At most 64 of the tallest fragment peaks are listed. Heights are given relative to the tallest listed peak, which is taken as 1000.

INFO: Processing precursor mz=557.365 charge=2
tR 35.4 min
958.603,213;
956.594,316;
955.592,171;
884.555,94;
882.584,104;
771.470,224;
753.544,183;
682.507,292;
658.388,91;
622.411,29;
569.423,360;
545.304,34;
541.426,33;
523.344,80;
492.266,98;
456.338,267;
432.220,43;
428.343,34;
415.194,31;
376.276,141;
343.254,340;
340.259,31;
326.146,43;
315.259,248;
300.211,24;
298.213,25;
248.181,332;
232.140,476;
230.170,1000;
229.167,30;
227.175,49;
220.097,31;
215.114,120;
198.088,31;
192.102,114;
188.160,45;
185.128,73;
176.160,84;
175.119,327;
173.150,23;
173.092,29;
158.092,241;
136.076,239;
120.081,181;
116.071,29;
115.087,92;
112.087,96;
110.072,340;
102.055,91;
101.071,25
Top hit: (+229.16)-IILLAEGR
Est. probability: 99%
Other possibilities: nothing close
Molecular formula: C48[13C]4H93N12[15N]O13 | Monoisotopic mass: 1112.7120 Da | Bond coverage: 7 of 7 | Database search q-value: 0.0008 | Species: Homo sapiens | Measured neutral mass: 1112.715 Da
Explained peaks: 102.06: imm(E); 112.09: imm(R-NH3); 158.09: y1-NH3; 175.12: y1; 185.13: internal-LA; 215.11: y2-NH3; 227.18: internal-IL; 230.17: whole tag; 232.14: y2; 298.21: internal-LLA; 315.26: a1; 340.26: internal-ILL; 343.25: b1; 415.19: y4-NH3; 428.34: a2; 432.22: y4; 456.34: b2; 541.43: a3; 545.30: y5; 569.42: b3; 658.39: y6; 682.51: b4; 753.54: b5; 771.47: y7; 882.58: b6

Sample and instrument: The sample under study is from Homo sapiens. Proteins were proteolysed with trypsin. Fragment ions were generated by HCD.